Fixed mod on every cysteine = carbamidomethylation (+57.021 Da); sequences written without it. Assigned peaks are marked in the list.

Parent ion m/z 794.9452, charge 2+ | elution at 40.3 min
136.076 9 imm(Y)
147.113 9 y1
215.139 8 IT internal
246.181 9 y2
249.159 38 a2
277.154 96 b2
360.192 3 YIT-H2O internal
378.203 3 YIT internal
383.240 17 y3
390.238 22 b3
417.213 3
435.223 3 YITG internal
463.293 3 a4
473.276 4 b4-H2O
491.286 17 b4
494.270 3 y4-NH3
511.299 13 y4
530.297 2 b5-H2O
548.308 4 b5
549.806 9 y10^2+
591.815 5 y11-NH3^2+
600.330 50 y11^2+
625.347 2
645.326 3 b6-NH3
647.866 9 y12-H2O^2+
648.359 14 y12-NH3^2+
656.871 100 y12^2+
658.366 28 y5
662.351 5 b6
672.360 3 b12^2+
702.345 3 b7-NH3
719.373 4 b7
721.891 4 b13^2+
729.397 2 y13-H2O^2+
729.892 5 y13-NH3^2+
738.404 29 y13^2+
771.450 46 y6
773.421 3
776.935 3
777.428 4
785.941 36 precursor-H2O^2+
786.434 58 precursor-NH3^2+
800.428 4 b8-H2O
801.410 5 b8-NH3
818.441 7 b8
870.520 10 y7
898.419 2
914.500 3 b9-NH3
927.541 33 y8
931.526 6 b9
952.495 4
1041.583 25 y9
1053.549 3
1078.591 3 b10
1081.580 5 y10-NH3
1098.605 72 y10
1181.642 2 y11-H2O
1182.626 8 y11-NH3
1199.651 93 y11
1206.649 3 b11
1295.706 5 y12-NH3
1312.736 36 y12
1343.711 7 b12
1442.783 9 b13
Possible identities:
#1 LYITGNGVLFQHVK, almost certain
Modified residues: none; Elemental formula: C75H117N19O19; Precursor error: -0.9 ppm; Intensity explained: 98%; Backbone bonds with an ion: 13 of 13; Order taken from the database: none

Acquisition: Recorded for this sample: run type: standard. Frag. method: HCD. No biological sample was used; the peptides were synthesised.